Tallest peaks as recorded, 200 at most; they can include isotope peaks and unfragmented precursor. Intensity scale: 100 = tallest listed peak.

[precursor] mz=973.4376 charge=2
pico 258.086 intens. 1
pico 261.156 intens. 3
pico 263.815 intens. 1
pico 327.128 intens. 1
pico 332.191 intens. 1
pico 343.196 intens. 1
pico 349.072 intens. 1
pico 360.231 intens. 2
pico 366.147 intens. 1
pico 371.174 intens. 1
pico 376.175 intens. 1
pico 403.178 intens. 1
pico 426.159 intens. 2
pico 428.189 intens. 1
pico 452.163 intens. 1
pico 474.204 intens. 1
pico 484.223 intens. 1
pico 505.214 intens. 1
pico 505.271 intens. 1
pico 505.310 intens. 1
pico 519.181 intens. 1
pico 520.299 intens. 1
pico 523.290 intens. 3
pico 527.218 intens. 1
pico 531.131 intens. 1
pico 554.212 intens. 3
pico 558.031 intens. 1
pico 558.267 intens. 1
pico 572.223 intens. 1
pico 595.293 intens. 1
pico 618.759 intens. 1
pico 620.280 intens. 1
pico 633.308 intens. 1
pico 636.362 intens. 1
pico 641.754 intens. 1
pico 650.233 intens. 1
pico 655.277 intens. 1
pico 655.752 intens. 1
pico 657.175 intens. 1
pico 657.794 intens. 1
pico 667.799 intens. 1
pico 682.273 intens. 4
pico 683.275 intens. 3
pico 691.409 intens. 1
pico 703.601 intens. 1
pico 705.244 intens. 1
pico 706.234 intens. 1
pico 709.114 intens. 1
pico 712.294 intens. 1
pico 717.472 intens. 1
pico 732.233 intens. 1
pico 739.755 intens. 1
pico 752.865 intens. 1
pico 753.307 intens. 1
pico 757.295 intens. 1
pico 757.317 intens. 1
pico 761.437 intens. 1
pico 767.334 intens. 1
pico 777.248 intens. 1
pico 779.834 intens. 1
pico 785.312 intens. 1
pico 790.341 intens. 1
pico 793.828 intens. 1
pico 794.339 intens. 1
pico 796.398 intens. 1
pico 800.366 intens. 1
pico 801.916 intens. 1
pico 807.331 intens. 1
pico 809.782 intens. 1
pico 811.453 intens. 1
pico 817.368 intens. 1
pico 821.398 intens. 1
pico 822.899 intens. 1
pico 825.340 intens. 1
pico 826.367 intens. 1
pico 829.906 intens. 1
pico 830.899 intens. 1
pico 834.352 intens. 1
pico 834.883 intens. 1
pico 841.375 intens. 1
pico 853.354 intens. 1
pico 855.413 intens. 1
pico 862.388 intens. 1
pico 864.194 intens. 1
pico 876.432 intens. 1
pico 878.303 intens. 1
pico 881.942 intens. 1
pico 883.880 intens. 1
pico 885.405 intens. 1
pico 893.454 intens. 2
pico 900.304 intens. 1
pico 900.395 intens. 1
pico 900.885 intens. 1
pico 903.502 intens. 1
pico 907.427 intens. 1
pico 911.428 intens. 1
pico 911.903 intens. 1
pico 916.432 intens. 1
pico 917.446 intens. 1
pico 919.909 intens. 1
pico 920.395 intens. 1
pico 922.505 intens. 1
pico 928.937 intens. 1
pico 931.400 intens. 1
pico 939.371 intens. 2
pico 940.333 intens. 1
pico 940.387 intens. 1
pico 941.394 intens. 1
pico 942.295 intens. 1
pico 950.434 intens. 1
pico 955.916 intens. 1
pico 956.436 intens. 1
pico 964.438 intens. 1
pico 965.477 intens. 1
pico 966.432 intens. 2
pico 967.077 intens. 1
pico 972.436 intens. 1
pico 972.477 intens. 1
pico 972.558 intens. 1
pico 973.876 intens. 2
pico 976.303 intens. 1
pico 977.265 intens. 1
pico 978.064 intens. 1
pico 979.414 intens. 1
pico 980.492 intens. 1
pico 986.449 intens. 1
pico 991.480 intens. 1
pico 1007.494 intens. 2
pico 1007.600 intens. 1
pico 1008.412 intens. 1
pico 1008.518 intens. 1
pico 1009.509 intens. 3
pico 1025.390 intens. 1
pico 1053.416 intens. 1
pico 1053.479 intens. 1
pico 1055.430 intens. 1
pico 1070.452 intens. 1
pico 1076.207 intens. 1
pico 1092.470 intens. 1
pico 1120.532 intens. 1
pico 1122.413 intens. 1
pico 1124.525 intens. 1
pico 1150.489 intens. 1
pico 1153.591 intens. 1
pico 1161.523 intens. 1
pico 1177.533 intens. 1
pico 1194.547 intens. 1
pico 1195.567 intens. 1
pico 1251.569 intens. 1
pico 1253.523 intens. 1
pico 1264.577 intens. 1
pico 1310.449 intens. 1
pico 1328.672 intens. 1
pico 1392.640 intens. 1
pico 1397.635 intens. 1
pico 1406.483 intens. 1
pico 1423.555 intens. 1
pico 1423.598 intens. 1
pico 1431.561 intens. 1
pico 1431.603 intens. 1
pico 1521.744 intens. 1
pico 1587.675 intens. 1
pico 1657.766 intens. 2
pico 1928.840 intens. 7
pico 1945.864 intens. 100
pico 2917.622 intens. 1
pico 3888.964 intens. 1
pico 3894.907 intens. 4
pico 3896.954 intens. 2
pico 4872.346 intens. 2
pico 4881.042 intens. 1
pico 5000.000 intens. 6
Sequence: C(+57.02)QHQQAADNPC(+57.02)IYVNK 99%
Modifications: carbamidomethylation on C1 and carbamidomethylation on C11
Elemental formula: C80H124N26O27S2
Calculated monoisotopic mass: 1944.8571 Da
Error: +1.8 ppm
Bonds covered: 13 of 15
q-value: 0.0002
Order not shown by the fragments: C1-Q2, A7-D8
Fragment assignments: y_2 261.156, y_3 360.231, y_4 523.290, y_5 636.362, y_6 796.398, y_7 893.454, y_8 1007.494, y_11 1264.577, y_12 1392.640, y_14 1657.766, b_3 426.159, b_4 554.212, b_5 682.273, b_6 753.307, b_8 939.371, b_9 1053.416, b_9(2+) 527.218, b_10 1150.489, b_11(2+) 655.752, b_12 1423.598, b_12(2+) 712.294, b_13(2+) 793.828, b_15(2+) 900.395, y_3-NH3 343.196, y_7-NH3 876.432, b_7-NH3 807.331, b_13-NH3(2+) 785.312, b_14-H2O(2+) 834.352, precursor-H2O(2+) 964.438, precursor 1945.864, b_5 iso1 683.275

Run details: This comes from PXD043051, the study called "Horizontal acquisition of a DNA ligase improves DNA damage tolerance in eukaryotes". Taxonomy: Adineta vaga. The sample: material: whole animal soluble protein extract. Cleaved with trypsin. The experiment used timsTOF Pro as its mass spectrometer.